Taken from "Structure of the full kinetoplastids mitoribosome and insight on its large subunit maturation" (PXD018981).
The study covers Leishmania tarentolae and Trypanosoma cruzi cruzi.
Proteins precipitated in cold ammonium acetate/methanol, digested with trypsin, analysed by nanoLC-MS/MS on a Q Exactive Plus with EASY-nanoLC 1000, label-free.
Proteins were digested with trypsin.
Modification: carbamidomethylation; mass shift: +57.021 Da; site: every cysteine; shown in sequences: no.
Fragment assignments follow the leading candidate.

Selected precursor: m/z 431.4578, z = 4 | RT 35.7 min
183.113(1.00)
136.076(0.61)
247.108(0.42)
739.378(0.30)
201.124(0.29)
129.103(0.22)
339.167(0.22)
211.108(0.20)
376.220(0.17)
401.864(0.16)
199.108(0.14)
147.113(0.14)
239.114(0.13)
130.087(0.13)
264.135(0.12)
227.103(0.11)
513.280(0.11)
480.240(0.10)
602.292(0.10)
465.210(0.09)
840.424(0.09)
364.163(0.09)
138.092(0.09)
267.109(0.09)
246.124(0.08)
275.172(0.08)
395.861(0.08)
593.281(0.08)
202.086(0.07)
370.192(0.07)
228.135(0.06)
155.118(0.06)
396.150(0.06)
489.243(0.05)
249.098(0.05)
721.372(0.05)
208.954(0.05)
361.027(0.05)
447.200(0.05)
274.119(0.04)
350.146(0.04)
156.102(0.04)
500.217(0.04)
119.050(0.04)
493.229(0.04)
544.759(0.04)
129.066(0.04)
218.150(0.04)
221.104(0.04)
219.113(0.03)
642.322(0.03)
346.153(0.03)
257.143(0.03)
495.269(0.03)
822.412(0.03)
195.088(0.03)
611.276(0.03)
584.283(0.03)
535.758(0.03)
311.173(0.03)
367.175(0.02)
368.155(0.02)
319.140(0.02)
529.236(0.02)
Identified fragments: 147.113 [y1]; 218.150 [y2]; 275.172 [y3]; 138.092 [y3++]; 376.220 [y4]; 513.280 [y5]; 257.143 [y5++]; 642.322 [y6]; 739.378 [y7]; 370.192 [y7++]; 840.424 [y8]; 489.243 [y9++]; 602.292 [y11++]; 401.864 [y11+++]; 129.103 [y1-H2O]; 130.087 [y1-NH3]; 495.269 [y5-H2O]; 721.372 [y7-H2O]; 822.412 [y8-H2O]; 480.240 [y9-H2O++]; 544.759 [y10-H2O++]; 211.108 [b2-H2O]; 339.167 [b3-H2O]; 201.124 [a2]; 129.066 [int(GA)]; 199.108 [int(TP)]; 221.104 [int(HT-H2O)]; 227.103 [int(PE)]; 228.135 [int(VQ)]; 239.114 [int(HT)]; 249.098 [int(EH-H2O)]; 267.109 [int(EH)]; 346.153 [int(PEH-H2O)]; 350.146 [int(EHT-H2O)]; 364.163 [int(PEH)]; 367.175 [int(HTGA)]; 368.155 [int(EHT)]; 465.210 [int(PEHT)]; 136.076 [imm. Y]
Proposed sequence: EVQYPEHTPEHTGAK (confident)
Mods: none
Elemental formula: C75H111N21O26
Theoretical neutral mass: 1721.8009 Da
Mass error: +0.7 ppm
Matched intensity: 63%
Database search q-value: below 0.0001
From protein: Uncharacterized protein (LtaPh_0301400, A0A640KCN9)
Position in protein: 144-158
Taxon: Leishmania tarentolae
Residues whose order the peaks leave open: E1-Y4, P5-E6